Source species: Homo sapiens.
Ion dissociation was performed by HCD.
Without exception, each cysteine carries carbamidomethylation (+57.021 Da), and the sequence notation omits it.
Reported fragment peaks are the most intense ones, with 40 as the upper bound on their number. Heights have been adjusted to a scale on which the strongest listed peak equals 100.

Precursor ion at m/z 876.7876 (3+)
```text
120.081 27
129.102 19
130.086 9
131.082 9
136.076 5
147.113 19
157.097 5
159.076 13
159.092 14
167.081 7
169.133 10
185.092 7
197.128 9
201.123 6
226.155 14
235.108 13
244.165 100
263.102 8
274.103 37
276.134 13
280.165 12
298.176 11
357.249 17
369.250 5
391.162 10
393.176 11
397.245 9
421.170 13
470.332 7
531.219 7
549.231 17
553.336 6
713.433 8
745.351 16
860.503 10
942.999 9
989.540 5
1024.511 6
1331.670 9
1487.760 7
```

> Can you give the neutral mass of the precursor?
By the relation M = (m/z − 1.00728) × 3, M is 2627.341 Da.

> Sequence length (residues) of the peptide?
It has 24 residues.

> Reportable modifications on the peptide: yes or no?
No modification to report.

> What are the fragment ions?
  120.081 F immonium
  129.102 y1-H2O
  130.086 y1-NH3
  131.082 a2
  147.113 y1
  157.097 VG internal
  159.076 b2
  159.092 W immonium
  167.081 PS-H2O internal
  169.133 PV-CO internal
  185.092 PS internal
  197.128 PV internal
  201.123 SI internal
  226.155 y2-H2O
  235.108 DF-CO internal
  244.165 y2
  263.102 DF internal
  274.103 b3
  276.134 FQ internal
  280.165 PSI-H2O internal
  298.176 PSI internal
  357.249 y3
  369.250 IVGV internal
  391.162 DFQ internal
  393.176 a4
  397.245 VPSI internal
  421.170 b4
  470.332 y4
  531.219 b5-H2O
  549.231 b5
  553.336 PSIVGV internal
  713.433 y6
  745.351 b7
  860.503 y7
  989.540 y8
  1024.511 b10-H2O
  1331.670 y11
  1487.760 y13

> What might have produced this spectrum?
{"SADFQPVPSIVGVNNNEFGWLIPK": 0.99}

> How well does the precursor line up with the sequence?
That is an error of +1.0 ppm, since the calculated m/z is 876.7867.

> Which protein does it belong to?
Cocaine esterase (CES2, O00748), residues 329 to 352.

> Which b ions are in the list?
b2, b3, b4, b5 and b7.